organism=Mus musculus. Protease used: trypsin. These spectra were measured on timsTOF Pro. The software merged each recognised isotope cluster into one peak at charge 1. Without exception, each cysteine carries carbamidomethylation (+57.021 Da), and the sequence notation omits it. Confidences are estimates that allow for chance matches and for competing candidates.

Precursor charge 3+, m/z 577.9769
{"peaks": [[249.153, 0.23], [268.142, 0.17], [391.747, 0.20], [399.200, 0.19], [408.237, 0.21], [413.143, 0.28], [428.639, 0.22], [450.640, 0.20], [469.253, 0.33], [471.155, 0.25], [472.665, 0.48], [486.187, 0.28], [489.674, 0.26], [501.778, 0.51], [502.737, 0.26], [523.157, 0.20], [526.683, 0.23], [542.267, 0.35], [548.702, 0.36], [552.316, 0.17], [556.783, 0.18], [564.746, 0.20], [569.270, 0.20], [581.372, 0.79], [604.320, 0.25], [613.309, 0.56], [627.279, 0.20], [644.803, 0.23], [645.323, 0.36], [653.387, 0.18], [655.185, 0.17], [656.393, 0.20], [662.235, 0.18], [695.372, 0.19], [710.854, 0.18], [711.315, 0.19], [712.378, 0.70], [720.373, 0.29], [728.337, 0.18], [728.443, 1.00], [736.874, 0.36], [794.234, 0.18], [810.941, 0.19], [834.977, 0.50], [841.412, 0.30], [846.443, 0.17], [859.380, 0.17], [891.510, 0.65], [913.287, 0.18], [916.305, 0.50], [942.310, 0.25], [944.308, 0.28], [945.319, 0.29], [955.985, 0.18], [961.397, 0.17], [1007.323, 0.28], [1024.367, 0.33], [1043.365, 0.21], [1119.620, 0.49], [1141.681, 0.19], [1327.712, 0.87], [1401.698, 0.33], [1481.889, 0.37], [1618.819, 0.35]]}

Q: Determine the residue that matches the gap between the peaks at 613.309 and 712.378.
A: Difference 99.069, in line with valine (V) (residue mass 99.068).

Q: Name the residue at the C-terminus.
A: K, lysine.

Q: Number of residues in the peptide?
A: 14 residues.

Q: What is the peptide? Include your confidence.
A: LYQHAVEYFLHAIK
Confidence: confident

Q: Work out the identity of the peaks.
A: 728.44 (y6); 1327.71 (y11); 581.37 (y5); 712.38 (b6); 891.51 (y7); 613.31 (b5); 501.78 (y8-H2O^2+); 1119.62 (y9); 736.87 (b12^2+); 542.27 (b4); 1618.82 (y13); 469.25 (int. FLHA); 1401.70 (b11); 841.41 (b7); 502.74 (b8^2+)

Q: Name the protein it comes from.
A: Vacuolar protein sorting-associated protein 4A (Vps4a, Q8VEJ9), residues 31 to 44.